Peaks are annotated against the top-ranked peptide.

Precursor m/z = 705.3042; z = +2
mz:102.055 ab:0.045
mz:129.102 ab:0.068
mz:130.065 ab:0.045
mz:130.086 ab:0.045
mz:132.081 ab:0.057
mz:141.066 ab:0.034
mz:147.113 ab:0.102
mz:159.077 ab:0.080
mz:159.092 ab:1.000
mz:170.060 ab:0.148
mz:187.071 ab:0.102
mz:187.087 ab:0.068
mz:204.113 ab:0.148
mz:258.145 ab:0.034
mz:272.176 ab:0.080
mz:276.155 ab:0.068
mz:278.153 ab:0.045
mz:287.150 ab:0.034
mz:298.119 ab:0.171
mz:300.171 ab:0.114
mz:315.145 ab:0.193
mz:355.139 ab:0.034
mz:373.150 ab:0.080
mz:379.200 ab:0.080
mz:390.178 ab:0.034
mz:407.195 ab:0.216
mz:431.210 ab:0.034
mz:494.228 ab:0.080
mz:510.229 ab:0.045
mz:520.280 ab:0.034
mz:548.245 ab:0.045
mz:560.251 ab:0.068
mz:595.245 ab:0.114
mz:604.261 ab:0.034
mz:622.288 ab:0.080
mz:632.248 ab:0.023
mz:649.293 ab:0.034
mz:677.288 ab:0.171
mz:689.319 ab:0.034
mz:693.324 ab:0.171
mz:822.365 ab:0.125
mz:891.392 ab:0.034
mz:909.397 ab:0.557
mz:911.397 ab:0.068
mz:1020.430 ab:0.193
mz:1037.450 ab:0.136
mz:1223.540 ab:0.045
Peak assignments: 147.113 is y1, 278.153 is y2, 379.200 is y3, 494.228 is y4, 622.288 is y5, 693.324 is y6, 822.365 is y7, 909.397 is y8, 1037.450 is y9, 1223.540 is y10, 187.071 is b2, 373.150 is b3, 129.102 is y1-H2O, 130.086 is y1-NH3, 891.392 is y8-H2O, 1020.430 is y9-NH3, 510.229 is y9-H2O^2, 355.139 is b3-H2O, 159.077 is a2, 287.150 is internal-WQ-CO, 315.145 is internal-WQ, 102.055 is imm E, 159.092 is imm W
Best hit: GEWQSEAQDTMK
Match probability: 0.99
Modified residues: none; Monoisotopic mass: 1408.5929 Da; Precursor mass error: +0.7 ppm; Explained intensity: 64%; Bond coverage: 10 of 11; Protein: Gamma-aminobutyric acid type B receptor subunit 1 (Gabbr1, Q9WV18)

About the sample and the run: Derived from Mus musculus. Digestion protease: trypsin. The instrument used was Q Exactive.